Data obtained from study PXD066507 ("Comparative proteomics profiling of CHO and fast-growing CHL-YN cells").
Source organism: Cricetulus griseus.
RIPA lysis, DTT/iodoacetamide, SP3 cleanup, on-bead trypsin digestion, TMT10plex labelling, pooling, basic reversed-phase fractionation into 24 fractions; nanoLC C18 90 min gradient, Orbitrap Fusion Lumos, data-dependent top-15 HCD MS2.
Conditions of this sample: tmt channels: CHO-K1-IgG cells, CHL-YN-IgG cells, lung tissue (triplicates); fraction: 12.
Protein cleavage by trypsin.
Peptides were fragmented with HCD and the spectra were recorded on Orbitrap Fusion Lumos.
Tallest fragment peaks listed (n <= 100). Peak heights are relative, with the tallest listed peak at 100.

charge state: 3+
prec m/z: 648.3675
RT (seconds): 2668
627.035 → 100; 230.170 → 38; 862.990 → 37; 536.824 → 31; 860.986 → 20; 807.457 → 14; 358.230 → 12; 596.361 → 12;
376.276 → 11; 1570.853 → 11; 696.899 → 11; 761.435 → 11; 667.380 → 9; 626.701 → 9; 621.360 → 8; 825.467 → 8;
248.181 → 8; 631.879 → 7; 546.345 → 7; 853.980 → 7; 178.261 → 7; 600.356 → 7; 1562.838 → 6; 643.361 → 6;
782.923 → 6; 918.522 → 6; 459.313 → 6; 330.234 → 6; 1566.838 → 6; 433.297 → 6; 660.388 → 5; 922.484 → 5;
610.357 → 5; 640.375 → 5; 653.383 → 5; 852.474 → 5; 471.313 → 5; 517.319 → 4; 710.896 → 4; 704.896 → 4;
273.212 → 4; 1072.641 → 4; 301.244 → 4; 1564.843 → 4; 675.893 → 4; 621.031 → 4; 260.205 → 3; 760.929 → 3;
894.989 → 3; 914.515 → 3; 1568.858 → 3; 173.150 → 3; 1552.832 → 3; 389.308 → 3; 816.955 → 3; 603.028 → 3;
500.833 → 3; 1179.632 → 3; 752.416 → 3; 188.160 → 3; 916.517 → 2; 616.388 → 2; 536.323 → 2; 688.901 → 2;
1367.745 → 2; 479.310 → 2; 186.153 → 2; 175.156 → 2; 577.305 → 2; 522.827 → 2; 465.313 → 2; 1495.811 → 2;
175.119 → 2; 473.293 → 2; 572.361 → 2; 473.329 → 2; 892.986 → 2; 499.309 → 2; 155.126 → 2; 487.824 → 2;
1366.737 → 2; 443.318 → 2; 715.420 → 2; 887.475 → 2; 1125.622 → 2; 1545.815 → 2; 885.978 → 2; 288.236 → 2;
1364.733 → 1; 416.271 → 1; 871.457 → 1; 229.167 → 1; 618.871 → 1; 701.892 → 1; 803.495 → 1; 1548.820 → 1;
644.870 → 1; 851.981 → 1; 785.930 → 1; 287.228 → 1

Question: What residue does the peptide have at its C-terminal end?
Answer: K = lysine.

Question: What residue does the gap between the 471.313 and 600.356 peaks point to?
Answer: The gap equals 129.043 and corresponds to glutamate (E), which has a residue mass of 129.043.

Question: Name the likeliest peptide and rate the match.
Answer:
- [+229.1629]-QLEK[+229.1629]DFNSM[+15.9949]K[+229.1629], probability 99%

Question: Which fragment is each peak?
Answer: {"230.170": "cleaved tag", "330.234": "a1", "358.230": "b1", "376.276": "y1", "443.318": "a2", "459.313": "y2-CH4SO", "471.313": "b2", "479.310": "b4^2+", "536.824": "b5^2+", "546.345": "y3-CH4SO", "572.361": "a3", "600.356": "b3", "610.357": "b6^2+", "627.035": "p-CH4SO^3+", "660.388": "y4-CH4SO", "667.380": "b7^2+", "701.892": "b8-H2O^2+", "710.896": "b8^2+", "807.457": "y5-CH4SO", "871.457": "y5", "922.484": "y6-CH4SO", "1072.641": "b5"}

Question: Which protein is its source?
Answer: Large ribosomal subunit protein uL3 (Rpl3, A0A8C2MUL9), residues 146 to 155.